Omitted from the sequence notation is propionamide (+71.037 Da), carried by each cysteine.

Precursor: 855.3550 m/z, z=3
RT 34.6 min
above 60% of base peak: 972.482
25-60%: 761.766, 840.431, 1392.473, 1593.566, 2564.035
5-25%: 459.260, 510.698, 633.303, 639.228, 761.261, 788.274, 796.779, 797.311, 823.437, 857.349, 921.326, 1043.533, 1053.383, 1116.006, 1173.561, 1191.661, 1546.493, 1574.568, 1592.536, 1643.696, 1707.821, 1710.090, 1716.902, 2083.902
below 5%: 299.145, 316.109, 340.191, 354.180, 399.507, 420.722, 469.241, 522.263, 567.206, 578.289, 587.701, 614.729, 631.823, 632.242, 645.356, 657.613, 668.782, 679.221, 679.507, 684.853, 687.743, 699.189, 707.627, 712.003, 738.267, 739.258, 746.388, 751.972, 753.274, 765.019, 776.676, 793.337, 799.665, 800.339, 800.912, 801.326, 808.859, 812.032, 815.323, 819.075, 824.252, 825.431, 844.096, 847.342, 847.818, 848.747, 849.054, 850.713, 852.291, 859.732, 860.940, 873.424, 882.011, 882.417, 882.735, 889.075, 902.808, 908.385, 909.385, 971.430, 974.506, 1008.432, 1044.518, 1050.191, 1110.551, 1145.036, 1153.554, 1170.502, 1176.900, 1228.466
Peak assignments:
| m/z | ion |
|---|---|
| 459.260 | y4 |
| 633.303 | y5 +C |
| 746.388 | y6 +I |
| 972.482 | y8 +PE |
| 1043.533 | y9 +A |
| 522.263 | y9²⁺ |
| 1643.696 | y15 |
| 909.385 | y16²⁺ +C |
| 632.242 | b5 |
| 921.326 | b7 +DC |
| 567.206 | b9²⁺ +PD |
| 639.228 | b11²⁺ +GS |
| 1392.473 | b12 +D |
| 761.261 | b13²⁺ +E |
| 1592.536 | b14 +A |
| 796.779 | b14²⁺ |
| 1053.383 | b18²⁺ |
| 687.743 | b12-H2O²⁺ |
| 1574.568 | b14-H2O |
| 788.274 | b14-NH3²⁺ |
| 2564.035 | precursor |
Top hit: CDGERDCPDGSDEAPEICPQSK (confident, 99%)
PTMs: only the fixed ones | Share of listed intensity explained: 45% | Bonds covered: 11 of 21 | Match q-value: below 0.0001 | Species: Homo sapiens | Order not fixed by the main ion series: C1-R5, P8-D9, G10-S11, P15-E16, P19-K22

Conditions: The sample comes from Homo sapiens. Sample details: material: cerebral cortex; clinical group: Alzheimer disease; extract: sarkosyl-insoluble fraction. The digesting enzyme was trypsin. Measured on timsTOF Pro.